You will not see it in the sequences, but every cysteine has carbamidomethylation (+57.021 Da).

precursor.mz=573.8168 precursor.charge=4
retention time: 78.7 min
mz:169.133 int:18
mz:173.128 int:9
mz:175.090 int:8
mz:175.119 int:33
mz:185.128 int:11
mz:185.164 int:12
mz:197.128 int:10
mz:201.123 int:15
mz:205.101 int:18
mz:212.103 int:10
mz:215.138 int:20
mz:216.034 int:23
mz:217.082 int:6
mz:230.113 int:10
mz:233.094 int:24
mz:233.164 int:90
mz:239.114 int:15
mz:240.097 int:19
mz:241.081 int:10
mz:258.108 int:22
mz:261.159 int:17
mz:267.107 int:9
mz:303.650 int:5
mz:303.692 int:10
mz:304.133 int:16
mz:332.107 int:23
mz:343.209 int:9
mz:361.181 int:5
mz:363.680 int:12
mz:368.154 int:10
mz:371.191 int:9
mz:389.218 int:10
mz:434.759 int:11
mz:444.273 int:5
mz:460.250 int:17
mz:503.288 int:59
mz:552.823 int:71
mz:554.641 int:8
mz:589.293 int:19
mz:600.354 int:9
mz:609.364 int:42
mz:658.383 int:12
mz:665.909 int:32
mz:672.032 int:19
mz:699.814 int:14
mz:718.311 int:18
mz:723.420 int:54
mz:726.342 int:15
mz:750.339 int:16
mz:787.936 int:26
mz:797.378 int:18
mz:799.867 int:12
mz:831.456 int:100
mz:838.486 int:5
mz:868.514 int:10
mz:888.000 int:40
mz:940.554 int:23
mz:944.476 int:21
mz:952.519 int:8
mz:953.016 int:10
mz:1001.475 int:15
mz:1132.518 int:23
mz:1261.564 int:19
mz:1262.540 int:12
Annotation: 175.119 y_1 +R | 343.209 y_3 +PA | 868.514 y_8 | 434.759 y_8(2+) | 503.288 y_9(2+) +H | 552.823 y_10(2+) +V | 609.364 y_11(2+) +L | 665.909 y_12(2+) +L | 444.273 y_12(3+) | 723.420 y_13(2+) +D | 787.936 y_14(2+) +E | 831.456 y_15(2+) +S | 554.641 y_15(3+) | 888.000 y_16(2+) +I | 952.519 y_17(2+) +E | 261.159 b_2 +FI | 389.218 b_3 +Q | 233.164 a_2 | 173.128 int. IS-CO | 185.128 int. LA | 201.123 int. IS | 217.082 int. SE | 230.113 int. QE-CO | 240.097 int. QE-H2O | 258.108 int. QE | 332.107 int. SED | 371.191 int. IQE | 953.016 y_17(2+)+i
Best candidate: FIQEISEDLLVHQGLARPAR
Estimated probability: 99%
Modifications: none | Formula: C102H166N30O30 | Calculated monoisotopic mass: 2291.2386 Da | Error: -0.2 ppm | Matched intensity: 59% | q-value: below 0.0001 | From protein: ATP-dependent DNA helicase (pcrA, A0AAX1K3J8) | Residues: 635-654 | Measured neutral mass: 2291.238 Da | Residues whose order the peaks leave open: F1-I2, Q13-R17, P18-A19
Likely also present: SGMTMAIVTHEMGFAHEVADR (4+, m/z 573.26): 361.181 y_3 | 460.250 y_4 | 589.293 y_5 | 1001.475 y_9 | 1132.518 y_10 | 1261.564 y_11

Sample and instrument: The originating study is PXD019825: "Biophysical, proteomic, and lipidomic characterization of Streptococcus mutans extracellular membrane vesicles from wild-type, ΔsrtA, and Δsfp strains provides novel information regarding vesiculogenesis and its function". Taxonomy: Streptococcus mutans serotype C. Sample conditions: material: cytoplasmic membrane; medium: Terleckyj defined medium; genotype: wild type. For digestion, trypsin was used. The measurements were made on Q Exactive HF.